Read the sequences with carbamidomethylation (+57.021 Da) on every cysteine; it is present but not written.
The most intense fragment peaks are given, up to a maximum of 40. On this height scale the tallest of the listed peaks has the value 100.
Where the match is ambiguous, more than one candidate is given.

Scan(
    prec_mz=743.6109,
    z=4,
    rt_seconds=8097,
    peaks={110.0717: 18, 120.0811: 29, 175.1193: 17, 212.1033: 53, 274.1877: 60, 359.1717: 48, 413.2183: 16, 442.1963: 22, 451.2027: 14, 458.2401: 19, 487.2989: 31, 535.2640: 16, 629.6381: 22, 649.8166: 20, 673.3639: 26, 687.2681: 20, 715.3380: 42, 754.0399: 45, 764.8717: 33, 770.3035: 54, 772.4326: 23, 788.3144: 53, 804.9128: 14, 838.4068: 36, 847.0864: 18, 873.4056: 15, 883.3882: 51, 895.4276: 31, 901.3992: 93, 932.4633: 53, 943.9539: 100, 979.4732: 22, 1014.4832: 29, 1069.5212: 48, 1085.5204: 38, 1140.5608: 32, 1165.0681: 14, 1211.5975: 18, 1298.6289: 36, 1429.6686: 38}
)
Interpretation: GGHFCGATLIAPNFVMSAAHCVAN[Deamidated]VNVR - 65%; else GGHFCGATLIAPNFVMSAAHCVANVN[Deamidated]VR - 30%
Localization is not certain.
Assigned peaks, taking the likeliest candidate: 110.0717 Imm-H | 120.0811 Imm-F | 175.1193 y1+ | 212.1033 internal PN | 274.1877 y2+ | 359.1717 internal PNF | 442.1963 b9-H2O++ | 451.2027 b9++ | 458.2401 internal PNFV | 487.2989 y4+ | 535.2640 y9++ | 629.6381 y17+++ | 649.8166 y12++ | 673.3639 y6+ | 687.2681 b7+ | 715.3380 y13++ | 764.8717 y14++ | 770.3035 b8-H2O+ | 772.4326 y7+ | 788.3144 b8+ | 838.4068 y15++ | 873.4056 a9+ | 883.3882 b9-H2O+ | 895.4276 y16++ | 901.3992 b9+ | 932.4633 y8+ | 943.9539 y17++ | 979.4732 y18++ | 1014.4832 b10+ | 1069.5212 y9+ | 1085.5204 b11+ | 1140.5608 y10+ | 1211.5975 y11+ | 1298.6289 y12+ | 1429.6686 y13+

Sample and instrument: The sample comes from Homo sapiens. Sample details: material: stimulated saliva; extract: LysC and trypsin digest; method: nano-LC C18 reversed phase, Q Exactive HF, top12 DDA HCD. The peptides result from digestion with trypsin. Peptide fragmentation: HCD.